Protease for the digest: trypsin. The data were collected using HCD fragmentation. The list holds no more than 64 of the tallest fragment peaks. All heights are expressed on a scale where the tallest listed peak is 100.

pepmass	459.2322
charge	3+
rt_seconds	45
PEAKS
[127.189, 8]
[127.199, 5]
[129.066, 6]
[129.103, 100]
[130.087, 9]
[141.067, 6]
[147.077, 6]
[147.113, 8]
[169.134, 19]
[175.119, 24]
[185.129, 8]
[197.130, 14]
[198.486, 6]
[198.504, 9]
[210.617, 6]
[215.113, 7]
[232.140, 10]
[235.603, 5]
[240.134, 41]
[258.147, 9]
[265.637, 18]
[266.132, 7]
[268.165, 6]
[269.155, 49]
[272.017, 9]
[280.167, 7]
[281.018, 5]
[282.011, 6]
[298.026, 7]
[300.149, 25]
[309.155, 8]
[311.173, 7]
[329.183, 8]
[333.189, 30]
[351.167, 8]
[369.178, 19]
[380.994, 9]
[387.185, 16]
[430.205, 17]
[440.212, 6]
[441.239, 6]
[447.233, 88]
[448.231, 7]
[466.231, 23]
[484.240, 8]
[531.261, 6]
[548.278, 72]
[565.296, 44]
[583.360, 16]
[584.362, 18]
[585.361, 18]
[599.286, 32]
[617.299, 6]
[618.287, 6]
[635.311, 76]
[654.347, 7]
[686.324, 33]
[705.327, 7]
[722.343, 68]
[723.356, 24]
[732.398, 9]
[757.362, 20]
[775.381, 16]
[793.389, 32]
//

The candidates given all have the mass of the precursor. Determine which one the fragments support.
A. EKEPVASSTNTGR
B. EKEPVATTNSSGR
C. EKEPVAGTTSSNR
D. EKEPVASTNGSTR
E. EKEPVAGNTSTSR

Option A. Number of matched b and y ions: 12 for A, 8 for B, 7 for C, 9 for D and 7 for E.

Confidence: 99%
Peak identities: [(447.233, "y4"), (635.311, "y6"), (548.278, "y5"), (722.343, "y7"), (565.296, "b5-H2O"), (240.134, "b2-H2O"), (793.389, "y8"), (333.189, "y3"), (175.119, "y1"), (466.231, "b4-H2O"), (369.178, "b3-H2O"), (169.134, "PV-CO internal"), (265.637, "y5-H2O^2"), (430.205, "y4-NH3"), (387.185, "b3"), (775.381, "y8-H2O"), (197.130, "PV internal"), (232.140, "y2"), (258.147, "b2"), (484.240, "b4"), (309.155, "y6-H2O^2"), (654.347, "b6"), (705.327, "y7-NH3"), (215.113, "y2-NH3"), (266.132, "y5-NH3^2"), (617.299, "y6-H2O"), (618.287, "y6-NH3"), (268.165, "PVA internal"), (531.261, "y5-NH3")]